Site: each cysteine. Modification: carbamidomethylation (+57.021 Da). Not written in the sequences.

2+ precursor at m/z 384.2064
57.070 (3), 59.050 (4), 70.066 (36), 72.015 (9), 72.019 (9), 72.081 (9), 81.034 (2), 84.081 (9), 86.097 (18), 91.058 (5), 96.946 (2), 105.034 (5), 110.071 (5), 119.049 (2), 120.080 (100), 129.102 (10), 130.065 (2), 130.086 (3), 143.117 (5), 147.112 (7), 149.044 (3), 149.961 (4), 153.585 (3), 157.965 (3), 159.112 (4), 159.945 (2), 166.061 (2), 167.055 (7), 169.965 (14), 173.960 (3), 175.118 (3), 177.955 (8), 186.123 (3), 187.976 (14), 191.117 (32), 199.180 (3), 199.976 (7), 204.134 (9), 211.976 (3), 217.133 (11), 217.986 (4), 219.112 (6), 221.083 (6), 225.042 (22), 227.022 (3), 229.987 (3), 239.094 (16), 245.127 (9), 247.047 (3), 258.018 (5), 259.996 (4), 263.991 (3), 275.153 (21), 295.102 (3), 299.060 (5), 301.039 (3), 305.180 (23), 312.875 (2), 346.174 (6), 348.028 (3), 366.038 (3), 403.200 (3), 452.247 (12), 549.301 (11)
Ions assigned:
- y1, 147.11
- y2, 204.13
- y3, 305.18
- y4, 452.25
- y5, 549.30
- y5++, 275.15
- b2, 219.11
- y1-H2O, 129.10
- y1-NH3, 130.09
- y2-H2O, 186.12
- a2, 191.12
- int(PF-CO), 217.13
- int(PF), 245.13
- int(PFT), 346.17
- imm. P, 70.07
- imm. K-NH3, 84.08
- imm. F, 120.08
Proposed sequence: FAPFTGK
Probability: 99%
Mods: none
Molecular formula: C38H54N8O9
Calculated mass: 766.4014 Da
Precursor error: -4.1 ppm
Intensity explained: 55%
Cleavages seen: 5 of 6
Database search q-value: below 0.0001

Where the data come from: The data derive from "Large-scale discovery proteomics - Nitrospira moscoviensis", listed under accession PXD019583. In terms of species, the sample is from Nitrospira moscoviensis. The sample: run type: fraction series; strain: M-1; genome: NZ_CP011801.1; material: cells; medium: NOB mineral salts medium with nitrite; setting: membrane bioreactor, steady state; extract: soluble protein fraction, high pH reversed-phase fractionated; fraction: high pH fraction 6. Peptides were produced with trypsin as the protease. Acquired on Q Exactive.